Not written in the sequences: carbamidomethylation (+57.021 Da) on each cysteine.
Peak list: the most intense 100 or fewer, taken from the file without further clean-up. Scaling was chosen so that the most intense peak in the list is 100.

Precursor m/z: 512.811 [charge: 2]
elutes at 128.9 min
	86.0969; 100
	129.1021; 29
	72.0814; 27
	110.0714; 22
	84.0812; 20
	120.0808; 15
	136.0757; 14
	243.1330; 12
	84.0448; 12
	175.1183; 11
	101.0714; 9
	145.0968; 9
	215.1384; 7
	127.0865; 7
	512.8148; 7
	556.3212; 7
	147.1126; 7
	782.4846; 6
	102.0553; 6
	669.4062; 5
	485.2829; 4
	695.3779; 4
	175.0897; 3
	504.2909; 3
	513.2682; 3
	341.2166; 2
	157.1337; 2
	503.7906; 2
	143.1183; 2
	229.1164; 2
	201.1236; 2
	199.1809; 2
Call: LELLAPNVR (firm)
Elemental formula: C46H81N13O13
Bond coverage: 5 of 8
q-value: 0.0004
Neutral mass: 1023.607 Da
Annotated peaks: 72.0814 immonium V; 84.0448 immonium E-H2O; 86.0969 immonium L/I; 102.0553 immonium E; 175.1183 y1; 215.1384 a2; 243.1330 b2; 485.2829 y4; 504.2909 precursor-NH3^2; 556.3212 y5; 669.4062 y6; 782.4846 y7

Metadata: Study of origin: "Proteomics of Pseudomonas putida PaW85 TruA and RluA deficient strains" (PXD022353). Material from Pseudomonas putida KT2440 was analysed. The protease here was trypsin. The peptides were measured on LTQ Orbitrap XL.